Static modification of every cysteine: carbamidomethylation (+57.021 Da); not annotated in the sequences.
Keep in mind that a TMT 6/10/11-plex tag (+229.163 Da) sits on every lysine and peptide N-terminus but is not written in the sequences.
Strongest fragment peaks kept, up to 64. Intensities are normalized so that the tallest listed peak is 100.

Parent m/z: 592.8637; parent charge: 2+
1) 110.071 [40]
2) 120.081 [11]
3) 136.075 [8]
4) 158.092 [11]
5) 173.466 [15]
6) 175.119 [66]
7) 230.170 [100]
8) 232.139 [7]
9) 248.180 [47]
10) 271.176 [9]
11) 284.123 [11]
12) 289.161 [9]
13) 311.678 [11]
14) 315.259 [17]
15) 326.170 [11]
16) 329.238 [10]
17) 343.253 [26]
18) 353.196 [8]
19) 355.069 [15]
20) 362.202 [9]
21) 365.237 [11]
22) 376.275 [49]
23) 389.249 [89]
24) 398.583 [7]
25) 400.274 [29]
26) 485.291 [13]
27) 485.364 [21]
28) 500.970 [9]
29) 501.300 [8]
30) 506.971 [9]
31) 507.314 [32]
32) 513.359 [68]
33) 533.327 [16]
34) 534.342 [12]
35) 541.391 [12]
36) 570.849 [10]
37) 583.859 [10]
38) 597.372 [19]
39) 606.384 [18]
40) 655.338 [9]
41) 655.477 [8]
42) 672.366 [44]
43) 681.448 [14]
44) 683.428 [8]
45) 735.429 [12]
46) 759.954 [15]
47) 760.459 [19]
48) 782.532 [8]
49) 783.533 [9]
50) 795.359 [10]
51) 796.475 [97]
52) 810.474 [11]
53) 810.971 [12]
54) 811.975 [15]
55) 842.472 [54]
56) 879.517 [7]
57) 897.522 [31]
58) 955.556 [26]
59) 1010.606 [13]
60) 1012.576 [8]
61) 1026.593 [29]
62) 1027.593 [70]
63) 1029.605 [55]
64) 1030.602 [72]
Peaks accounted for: {"y1": 175.12, "y3": 389.25, "y6": 672.37, "y8": 842.47, "b1": 343.25, "b2": 400.27, "b3": 513.36, "b5": 681.45, "b6": 796.48, "b7": 897.52, "b8": 1010.61, "y1-NH3": 158.09, "y2-NH3": 271.18, "y6-NH3": 655.34, "b7-H2O": 879.52, "a1": 315.26, "a3": 485.36, "precursor-H2O++": 583.86, "internal PAD": 284.12, "whole tag": 230.17}
Candidate sequences:
1. LGLPADTLR (99%)
Elemental formula: C50[13C]4H94N13[15N]O15 | Calculated mass: 1183.7128 Da | Share of listed intensity explained: 47% | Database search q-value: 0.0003 | Precursor neutral mass: 1183.713 Da | Residues the ladder does not order: P4-A5

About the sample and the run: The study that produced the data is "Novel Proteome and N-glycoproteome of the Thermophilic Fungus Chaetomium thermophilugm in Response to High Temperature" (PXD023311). Origin (species): Thermochaetoides thermophila. Sample conditions: strain: CGMCC 3.17990; material: mycelium; medium: CCM medium; time: 3 days growth; temperature: 30, 50 and 55 °C mixed in one TMT set; fraction: 13. Protein digestion was performed with trypsin. The instrument in this experiment was Q Exactive Plus; ions were fragmented by HCD.